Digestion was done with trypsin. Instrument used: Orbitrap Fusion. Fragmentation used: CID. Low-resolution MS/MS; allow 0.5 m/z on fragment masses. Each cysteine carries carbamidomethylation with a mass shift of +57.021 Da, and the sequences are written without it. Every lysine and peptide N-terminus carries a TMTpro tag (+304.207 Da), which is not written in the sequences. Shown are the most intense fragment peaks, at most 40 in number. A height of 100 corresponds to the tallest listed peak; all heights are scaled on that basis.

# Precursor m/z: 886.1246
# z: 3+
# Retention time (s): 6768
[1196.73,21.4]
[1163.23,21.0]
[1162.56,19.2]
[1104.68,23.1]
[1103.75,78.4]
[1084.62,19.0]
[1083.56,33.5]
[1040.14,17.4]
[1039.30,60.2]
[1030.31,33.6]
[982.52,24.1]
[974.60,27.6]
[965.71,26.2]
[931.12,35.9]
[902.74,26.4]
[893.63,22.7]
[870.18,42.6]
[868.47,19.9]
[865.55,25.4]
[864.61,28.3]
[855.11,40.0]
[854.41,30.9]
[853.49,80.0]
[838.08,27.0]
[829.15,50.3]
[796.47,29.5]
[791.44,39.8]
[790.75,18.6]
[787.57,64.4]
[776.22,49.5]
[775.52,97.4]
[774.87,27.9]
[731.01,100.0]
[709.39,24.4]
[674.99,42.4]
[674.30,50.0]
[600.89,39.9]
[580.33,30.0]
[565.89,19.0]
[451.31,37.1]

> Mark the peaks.
y_1 = 451.31, y_2 = 580.33, y_3 = 709.39, y_4 = 796.47, y_5 = 853.49, y_6 = 982.52, y_7 = 1083.56, y_8 = 1196.73, y_12^2 = 829.15, b_9^2 = 600.89, b_10^2 = 674.30, b_11^2 = 731.01, b_12^2 = 787.57, b_13^2 = 838.08, b_14^2 = 902.74, b_15^2 = 931.12, b_17^2 = 1039.30, b_18^2 = 1103.75, b_14-H2O^2 = 893.63, b_16-H2O^2 = 965.71, b_16^2 or y_15-H2O^2 = 974.60, y_5+i = 854.41, y_7+i = 1084.62

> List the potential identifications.
VEGTDGHEAFLLTEGSEEK, almost certain, 99%

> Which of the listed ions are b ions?
b9, b10, b11, b12, b13, b14, b15, b17 and b18.

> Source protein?
Mitofusin-2 (MFN2, O95140), residues 136 to 154.

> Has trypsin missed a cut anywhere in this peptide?
No, none.